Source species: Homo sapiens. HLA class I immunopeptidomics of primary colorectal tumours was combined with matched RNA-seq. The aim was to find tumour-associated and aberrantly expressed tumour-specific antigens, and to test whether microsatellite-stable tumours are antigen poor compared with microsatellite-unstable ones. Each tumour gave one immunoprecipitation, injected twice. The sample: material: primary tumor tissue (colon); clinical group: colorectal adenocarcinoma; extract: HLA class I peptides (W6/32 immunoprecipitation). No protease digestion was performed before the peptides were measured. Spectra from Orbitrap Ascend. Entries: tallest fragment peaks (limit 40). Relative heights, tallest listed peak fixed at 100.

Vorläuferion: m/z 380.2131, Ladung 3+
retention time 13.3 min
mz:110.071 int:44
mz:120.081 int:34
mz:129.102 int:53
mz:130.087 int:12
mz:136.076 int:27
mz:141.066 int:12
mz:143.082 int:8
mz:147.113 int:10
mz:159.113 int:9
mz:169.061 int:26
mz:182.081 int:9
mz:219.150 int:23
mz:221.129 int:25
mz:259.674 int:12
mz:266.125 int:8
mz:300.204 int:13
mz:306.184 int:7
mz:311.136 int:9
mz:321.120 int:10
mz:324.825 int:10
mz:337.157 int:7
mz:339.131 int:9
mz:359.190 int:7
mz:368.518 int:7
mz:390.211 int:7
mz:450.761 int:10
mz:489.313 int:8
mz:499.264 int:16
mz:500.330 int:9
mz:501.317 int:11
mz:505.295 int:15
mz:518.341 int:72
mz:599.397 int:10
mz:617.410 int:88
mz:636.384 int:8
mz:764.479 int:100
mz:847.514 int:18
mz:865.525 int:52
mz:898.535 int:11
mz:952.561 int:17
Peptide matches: {"EGSTFVSRKK": "near certain"}
Monoisotopic mass: 1137.6142 Da
Precursor error: +2.8 ppm
Bond coverage: 7 of 9
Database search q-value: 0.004
Residues whose order the peaks leave open: S7-K9
Labelled peaks: 120.081 -> imm. F, 129.102 -> y1-H2O, 130.087 -> y1-NH3, 147.113 -> y1, 169.061 -> b2-H2O, 259.674 -> y4^2, 300.204 -> y5-H2O^2, 500.330 -> y4-H2O, 501.317 -> y4-NH3, 505.295 -> y9^2, 518.341 -> y4, 599.397 -> y5-H2O, 617.410 -> y5, 764.479 -> y6, 847.514 -> y7-H2O, 865.525 -> y7, 952.561 -> y8